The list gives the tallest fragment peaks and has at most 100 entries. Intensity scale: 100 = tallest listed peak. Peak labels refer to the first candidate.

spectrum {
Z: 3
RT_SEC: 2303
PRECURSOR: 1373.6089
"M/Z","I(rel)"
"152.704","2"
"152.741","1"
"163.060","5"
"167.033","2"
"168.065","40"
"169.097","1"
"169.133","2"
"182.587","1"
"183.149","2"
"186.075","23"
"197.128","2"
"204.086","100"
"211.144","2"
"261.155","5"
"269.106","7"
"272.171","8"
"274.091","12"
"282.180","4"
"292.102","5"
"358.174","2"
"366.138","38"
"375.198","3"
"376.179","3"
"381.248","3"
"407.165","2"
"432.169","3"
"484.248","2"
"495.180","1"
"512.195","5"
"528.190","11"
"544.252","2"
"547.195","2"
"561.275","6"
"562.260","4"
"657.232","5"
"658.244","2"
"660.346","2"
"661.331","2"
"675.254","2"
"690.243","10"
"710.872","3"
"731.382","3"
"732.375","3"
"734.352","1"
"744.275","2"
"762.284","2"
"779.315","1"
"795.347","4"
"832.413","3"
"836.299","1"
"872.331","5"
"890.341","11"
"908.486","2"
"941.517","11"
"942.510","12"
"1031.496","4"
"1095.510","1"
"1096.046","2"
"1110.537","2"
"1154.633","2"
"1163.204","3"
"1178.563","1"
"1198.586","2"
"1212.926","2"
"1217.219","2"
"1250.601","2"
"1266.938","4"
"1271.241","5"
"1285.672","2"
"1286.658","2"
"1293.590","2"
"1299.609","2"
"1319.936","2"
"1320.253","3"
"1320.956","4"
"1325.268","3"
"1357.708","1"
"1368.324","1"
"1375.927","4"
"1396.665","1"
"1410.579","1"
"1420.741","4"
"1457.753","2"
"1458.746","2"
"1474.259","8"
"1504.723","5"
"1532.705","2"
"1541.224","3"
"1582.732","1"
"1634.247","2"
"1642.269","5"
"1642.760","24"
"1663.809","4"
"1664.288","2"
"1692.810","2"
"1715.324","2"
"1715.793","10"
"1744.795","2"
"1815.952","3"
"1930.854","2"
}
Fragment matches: -
Possible identities: no confident match
Observed mass: 4117.805 Da

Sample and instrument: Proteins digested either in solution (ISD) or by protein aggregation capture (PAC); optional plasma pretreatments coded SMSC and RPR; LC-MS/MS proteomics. Digested with trypsin. The experiment used HCD for fragmentation.